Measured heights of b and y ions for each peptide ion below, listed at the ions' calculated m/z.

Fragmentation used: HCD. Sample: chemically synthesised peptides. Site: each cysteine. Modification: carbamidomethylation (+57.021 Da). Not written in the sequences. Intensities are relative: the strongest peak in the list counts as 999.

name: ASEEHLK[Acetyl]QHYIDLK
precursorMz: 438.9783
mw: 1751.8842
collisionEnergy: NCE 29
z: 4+
mz: [147.113,159.076,260.197,375.224,394.719,446.251,488.308,532.279,543.801,561.290,600.343,651.371,733.394,788.430,916.489,1086.594]
int: [400,100,999,60,30,50,60,50,50,230,80,90,40,50,20,20]
ann: ["y1","b2","y2","y3","y6²⁺","y10³⁺","y4","y12³⁺","y8²⁺","y13³⁺","y9²⁺","y5","y11²⁺","y6","y7","y8"]

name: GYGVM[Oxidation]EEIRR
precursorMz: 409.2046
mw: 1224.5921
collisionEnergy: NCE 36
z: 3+
mz: [175.119,221.092,222.656,278.114,287.177,331.220,351.698,425.216,444.304,474.750,503.261,573.347,702.389]
int: [999,214,357,71,321,71,178,178,107,36,321,107,107]
ann: ["y1","b2","y3²⁺","b3","y4²⁺","y2","y5²⁺","y6²⁺","y3","y7²⁺","y8²⁺","y4","y5"]

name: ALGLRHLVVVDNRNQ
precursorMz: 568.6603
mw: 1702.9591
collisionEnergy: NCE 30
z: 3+
mz: [147.076,185.128,242.150,324.701,373.183,381.243,417.220,422.717,430.777,480.311,511.335,529.845,531.263,587.359,646.290,648.394,675.373,731.916,745.359,760.426,761.478,779.452,816.968,844.427,860.547,943.496,959.615,1056.580]
int: [70,120,30,210,30,989,20,30,999,410,40,40,410,70,470,430,30,20,629,649,250,20,40,669,150,140,60,10]
ann: ["y1","b2","b3","b6²⁺","y6²⁺","b7²⁺","y3","y7²⁺","b8²⁺","b9²⁺","b5","b10²⁺","y4","b11²⁺","y5","b6","y11²⁺","y12²⁺","y6","y13²⁺","b7","b14²⁺","y14²⁺","y7","b8","y8","b9","y9"]

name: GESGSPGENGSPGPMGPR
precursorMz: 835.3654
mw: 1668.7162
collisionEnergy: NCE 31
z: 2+
mz: [175.119,187.071,272.172,274.103,329.193,418.157,557.286,572.231,614.308,626.791,670.307,701.274,711.361,742.333,798.393,855.414,969.457,1098.500,1155.521,1252.574,1339.606,1483.659]
int: [30,110,40,70,100,50,90,30,60,969,40,30,969,50,150,340,490,160,290,999,60,30]
ann: ["y1","b2","y2","b3","y3","b5","y5","b7","y6","y13²⁺","y14²⁺","b8","y7","y16²⁺","y8","y9","y10","y11","y12","y13","y14","y16"]

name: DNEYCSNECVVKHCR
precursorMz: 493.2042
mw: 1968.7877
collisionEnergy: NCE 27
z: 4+
mz: [175.119,230.077,300.655,335.150,350.190,359.120,399.724,401.190,430.201,472.209,479.739,483.545,522.183,537.899,544.260,600.303,601.282,644.798,699.372,724.813]
int: [210,360,90,50,110,340,120,70,110,330,490,509,140,170,509,260,420,999,140,340]
ann: ["y1","b2","y4²⁺","y2","y5²⁺","b3","y6²⁺","y9³⁺","y10³⁺","y3","y7²⁺","y11³⁺","b4","y12³⁺","y8²⁺","y4","y9²⁺","y10²⁺","y5","y11²⁺"]

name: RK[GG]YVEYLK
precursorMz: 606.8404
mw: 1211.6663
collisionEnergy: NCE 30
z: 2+
mz: [147.113,260.197,395.714,423.260,477.246,533.788,552.303,562.310,651.371,661.378,790.421,953.484,1066.568]
int: [709,410,190,220,180,110,50,50,50,120,939,999,759]
ann: ["y1","y2","b5²⁺","y3","b6²⁺","b7²⁺","y4","b3","y5","b4","b5","b6","b7"]

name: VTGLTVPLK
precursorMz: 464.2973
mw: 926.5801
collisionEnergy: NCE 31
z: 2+
mz: [147.113,201.123,258.145,260.197,335.729,357.250,371.229,414.763,456.318,472.277,557.366,670.450,727.471,828.519]
int: [100,250,30,30,10,999,20,10,80,20,160,60,559,290]
ann: ["y1","b2","b3","y2","y6²⁺","y3","b4","y8²⁺","y4","b5","y5","y6","y7","y8"]